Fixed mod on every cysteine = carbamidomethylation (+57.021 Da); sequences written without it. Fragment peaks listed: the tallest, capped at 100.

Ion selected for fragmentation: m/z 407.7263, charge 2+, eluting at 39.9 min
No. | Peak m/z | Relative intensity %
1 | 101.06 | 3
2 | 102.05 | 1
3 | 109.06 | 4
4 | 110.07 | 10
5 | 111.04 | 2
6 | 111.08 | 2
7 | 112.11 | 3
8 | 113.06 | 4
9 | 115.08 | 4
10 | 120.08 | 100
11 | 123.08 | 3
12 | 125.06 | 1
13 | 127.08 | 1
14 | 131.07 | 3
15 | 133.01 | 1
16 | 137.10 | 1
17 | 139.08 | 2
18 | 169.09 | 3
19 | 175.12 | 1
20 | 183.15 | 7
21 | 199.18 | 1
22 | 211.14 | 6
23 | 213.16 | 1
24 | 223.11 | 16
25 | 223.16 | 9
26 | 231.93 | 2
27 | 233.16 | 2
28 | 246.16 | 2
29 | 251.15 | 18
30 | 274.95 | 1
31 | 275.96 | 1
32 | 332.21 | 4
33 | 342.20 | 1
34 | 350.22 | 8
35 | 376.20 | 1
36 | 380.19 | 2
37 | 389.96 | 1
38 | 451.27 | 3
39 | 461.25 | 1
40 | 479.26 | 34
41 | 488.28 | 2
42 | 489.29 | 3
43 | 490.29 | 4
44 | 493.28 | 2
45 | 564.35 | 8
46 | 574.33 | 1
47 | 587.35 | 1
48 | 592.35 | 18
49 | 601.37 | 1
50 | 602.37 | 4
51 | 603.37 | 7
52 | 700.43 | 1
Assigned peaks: 223.11: y2 +FG, 251.15: b2 +HL, 350.22: b3 +V, 479.26: b4 +E, 592.35: b5 +I, 332.21: b3-H2O, 461.25: b4-H2O, 574.33: b5-H2O, 223.16: a2, 451.27: a4, 564.35: a5, 213.16: internal-LV, 342.20: internal-LVE, 102.05: imm E, 110.07: imm H, 120.08: imm F
Top candidate: HLVEIFG
Confidence: probable, 95%
Bond coverage: 4 of 6

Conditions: Enzymatic digestion was performed using trypsin. The peptide ions were fragmented by HCD; the mass spectrometer was Orbitrap Exploris 480.